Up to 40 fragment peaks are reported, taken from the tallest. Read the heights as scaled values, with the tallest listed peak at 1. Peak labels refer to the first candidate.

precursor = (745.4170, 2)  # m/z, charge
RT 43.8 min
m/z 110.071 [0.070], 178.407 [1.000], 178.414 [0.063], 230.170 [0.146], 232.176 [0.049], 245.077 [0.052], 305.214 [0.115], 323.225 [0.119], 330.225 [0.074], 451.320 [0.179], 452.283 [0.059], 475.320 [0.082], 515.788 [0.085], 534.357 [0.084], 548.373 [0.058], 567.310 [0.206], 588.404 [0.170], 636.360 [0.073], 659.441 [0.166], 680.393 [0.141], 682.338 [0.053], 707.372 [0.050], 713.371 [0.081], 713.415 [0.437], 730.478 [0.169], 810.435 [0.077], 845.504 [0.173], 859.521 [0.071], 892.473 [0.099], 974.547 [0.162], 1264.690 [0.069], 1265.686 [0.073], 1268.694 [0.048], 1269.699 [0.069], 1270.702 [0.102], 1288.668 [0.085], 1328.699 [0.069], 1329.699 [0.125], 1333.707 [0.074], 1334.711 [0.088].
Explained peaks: p-CH4SO 2+ at 713.42; b2 at 567.31; y1 at 451.32; y6-CH4SO at 974.55; b3 at 680.39; tag ion at 305.21; b5 at 892.47; y2-CH4SO at 534.36; y4 at 810.44; y5-CH4SO at 859.52; b1 at 452.28
Candidate sequences:
* [+304.2071]-FDLPDM[+15.9949]K[+304.2071] (very strong)
Precursor error: +3.4 ppm; Matched intensity: 32%; Cleavages seen: 5 of 6; Protein match: Interferon-induced, double-stranded RNA-activated protein kinase (EIF2AK2, P19525); Protein positions: 247-253; Protein's organism: Homo sapiens; Measured neutral mass: 1488.819 Da; Order not fixed by the main ion series: P4-D5

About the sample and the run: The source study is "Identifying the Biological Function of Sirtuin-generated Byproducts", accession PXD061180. Derived from Homo sapiens. Sample conditions: strain: HCT116; material: cell lysate; extract: soluble fraction after 48-58 °C heat gradient; multiplexed treatments: water control, O-acetyl-ADP-ribose, ADP-ribose, nicotinamide, NAD, AMP (1 mM each). The protease used was trypsin. Spectra were acquired by HCD fragmentation; the instrument was Orbitrap Fusion Lumos.